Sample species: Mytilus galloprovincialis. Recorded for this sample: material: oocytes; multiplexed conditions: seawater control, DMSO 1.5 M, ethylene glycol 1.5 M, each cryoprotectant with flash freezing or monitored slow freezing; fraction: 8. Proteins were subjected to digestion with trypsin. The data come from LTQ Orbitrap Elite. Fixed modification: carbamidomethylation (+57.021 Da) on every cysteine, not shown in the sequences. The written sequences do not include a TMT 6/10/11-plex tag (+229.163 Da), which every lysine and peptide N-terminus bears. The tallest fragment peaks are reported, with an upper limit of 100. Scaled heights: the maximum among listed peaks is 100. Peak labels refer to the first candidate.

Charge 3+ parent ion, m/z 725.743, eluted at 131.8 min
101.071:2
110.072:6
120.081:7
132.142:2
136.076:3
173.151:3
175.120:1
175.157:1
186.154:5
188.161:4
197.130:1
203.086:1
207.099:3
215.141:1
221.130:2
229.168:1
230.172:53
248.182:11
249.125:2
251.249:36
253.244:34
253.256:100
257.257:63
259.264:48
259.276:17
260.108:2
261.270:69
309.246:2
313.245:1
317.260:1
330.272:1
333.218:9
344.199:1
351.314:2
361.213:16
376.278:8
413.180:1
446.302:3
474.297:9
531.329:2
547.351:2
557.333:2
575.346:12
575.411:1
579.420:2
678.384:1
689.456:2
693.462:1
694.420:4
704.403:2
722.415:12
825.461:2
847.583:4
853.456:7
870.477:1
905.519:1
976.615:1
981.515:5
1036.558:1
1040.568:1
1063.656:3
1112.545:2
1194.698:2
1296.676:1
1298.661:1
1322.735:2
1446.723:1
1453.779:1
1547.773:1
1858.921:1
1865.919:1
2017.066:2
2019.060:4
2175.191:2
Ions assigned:
101.07: imm(Q)
120.08: imm(F)
230.17: tag ion
333.22: a(1)+
361.21: b(1)+
376.28: y(1)+
446.30: a(2)+
474.30: b(2)+
547.35: a(3)+
557.33: b(3)-H2O+
575.35: b(3)+
694.42: a(4)+
704.40: b(4)-H2O+
722.42: b(4)+
825.46: a(5)+
847.58: y(3)+
853.46: b(5)+
976.62: y(4)+
981.52: b(6)+
1063.66: y(5)+
1194.70: y(6)+
Best match: MLTFMQMSENKK
Confidence: 0.99
PTMs: only the fixed ones; Chemical formula: C87[13C]12H166N19[15N]3O25S3; Calculated monoisotopic mass: 2174.1870 Da; Intensity explained: 26%; Species: Mytilus galloprovincialis; Observed mass: 2174.207 Da; Order not shown by the fragments: N10-K11